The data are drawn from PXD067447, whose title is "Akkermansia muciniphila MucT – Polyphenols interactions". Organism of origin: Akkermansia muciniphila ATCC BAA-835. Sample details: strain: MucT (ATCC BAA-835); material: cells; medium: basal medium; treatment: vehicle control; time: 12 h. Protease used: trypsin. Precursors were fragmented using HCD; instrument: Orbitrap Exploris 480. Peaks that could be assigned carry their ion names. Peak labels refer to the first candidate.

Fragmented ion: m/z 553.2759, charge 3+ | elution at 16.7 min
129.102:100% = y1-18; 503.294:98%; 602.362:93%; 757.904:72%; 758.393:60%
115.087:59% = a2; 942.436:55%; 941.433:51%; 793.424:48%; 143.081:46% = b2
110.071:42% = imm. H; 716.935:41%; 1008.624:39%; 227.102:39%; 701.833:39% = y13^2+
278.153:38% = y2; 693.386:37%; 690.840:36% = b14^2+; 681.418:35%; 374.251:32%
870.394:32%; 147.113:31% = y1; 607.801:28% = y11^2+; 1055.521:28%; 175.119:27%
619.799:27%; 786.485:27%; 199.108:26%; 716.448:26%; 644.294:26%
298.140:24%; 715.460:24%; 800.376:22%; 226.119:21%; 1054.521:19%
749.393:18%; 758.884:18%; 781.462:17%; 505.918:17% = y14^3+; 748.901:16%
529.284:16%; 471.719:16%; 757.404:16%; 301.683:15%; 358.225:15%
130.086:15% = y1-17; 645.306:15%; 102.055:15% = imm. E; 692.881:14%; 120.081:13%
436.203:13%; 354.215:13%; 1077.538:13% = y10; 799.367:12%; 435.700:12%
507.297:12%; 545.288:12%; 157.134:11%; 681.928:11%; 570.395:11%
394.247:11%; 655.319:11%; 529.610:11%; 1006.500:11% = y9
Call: AALGMHAELARSGDMK
Estimated confidence: strong
Alternative assignments: none in contention
Modifications: none
Elemental formula: C68H116N22O22S2
Calculated mass: 1656.8076 Da
Intensity explained: 26%
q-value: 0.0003
Residues the ladder does not order: G4-M5, E8-D14
Looks chimeric with: AAETRDPEALVEKAR (3+), giving y1 175.119, y3 374.251, y4 503.294, y5 602.362, y7 786.485, b8 870.394, b9 941.433, b10 1054.521